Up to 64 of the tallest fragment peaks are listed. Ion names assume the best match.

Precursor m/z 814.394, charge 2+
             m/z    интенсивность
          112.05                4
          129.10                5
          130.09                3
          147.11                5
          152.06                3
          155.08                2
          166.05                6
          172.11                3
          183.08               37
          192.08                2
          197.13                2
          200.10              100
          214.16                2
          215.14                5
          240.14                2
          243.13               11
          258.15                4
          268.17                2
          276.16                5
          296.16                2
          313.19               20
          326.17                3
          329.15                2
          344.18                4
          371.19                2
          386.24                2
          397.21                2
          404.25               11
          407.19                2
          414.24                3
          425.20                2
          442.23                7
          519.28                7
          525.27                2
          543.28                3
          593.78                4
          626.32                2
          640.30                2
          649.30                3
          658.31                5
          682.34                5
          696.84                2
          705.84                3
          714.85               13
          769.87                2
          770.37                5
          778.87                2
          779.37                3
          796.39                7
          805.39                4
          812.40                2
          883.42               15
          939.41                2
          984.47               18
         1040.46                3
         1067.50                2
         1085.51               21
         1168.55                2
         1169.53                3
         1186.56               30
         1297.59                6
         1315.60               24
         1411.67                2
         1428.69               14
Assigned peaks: y(1) 147.11, y(2) 276.16, y(3) 404.25, y(4) 519.28, y(5) 682.34, y(6) 796.39, y(7) 883.42, y(8) 984.47, y(9) 1085.51, y(10) 1186.56, y(10)^2+ 593.78, y(11) 1315.60, y(11)^2+ 658.31, y(12) 1428.69, y(12)^2+ 714.85, y(13)^2+ 778.87, b(2) 200.10, b(3) 313.19, b(4) 442.23, b(5) 543.28, y(1)-H2O 129.10, y(1)-NH3 130.09, y(2)-H2O 258.15, y(3)-H2O 386.24, y(9)-H2O 1067.50, y(10)-H2O 1168.55, y(10)-NH3 1169.53, y(11)-H2O 1297.59, y(11)-H2O^2+ 649.30, y(12)-NH3 1411.67, y(12)-H2O^2+ 705.84, y(13)-H2O^2+ 769.87, y(13)-NH3^2+ 770.37, b(2)-NH3 183.08, b(3)-NH3 296.16, b(4)-NH3 425.20, b(5)-H2O 525.27, b(6)-H2O 626.32, a(2) 172.11, a(4) 414.24, prec-H2O^2+ 805.39, internal IE-CO 215.14, internal IE 243.13, internal IET-H2O 326.17, internal IET 344.18, internal QIE 371.19, internal YDK 407.19, y(13)^2+ isotope 779.37
Likeliest peptide: AQIETTTSNYDKEK
ID confidence: 0.99
Elemental formula: C68H110N18O28; Bond coverage: 13 of 13; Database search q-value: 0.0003; Precursor neutral mass: 1626.773 Da; Stretches of unproven order: none

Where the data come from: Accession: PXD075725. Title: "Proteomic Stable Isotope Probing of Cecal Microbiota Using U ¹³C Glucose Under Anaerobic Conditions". Proteins extracted from anaerobic cultures, FASP trypsin digestion (30 kDa filters), desalted; 1 µg peptides on XSelect CSH C18 nanoLC, 90 min gradient, Orbitrap Fusion DDA, HCD MS2 at 30,000 resolution, 5 m/z isolation window. Digestion: trypsin. Instrument: Orbitrap Fusion Lumos, HCD.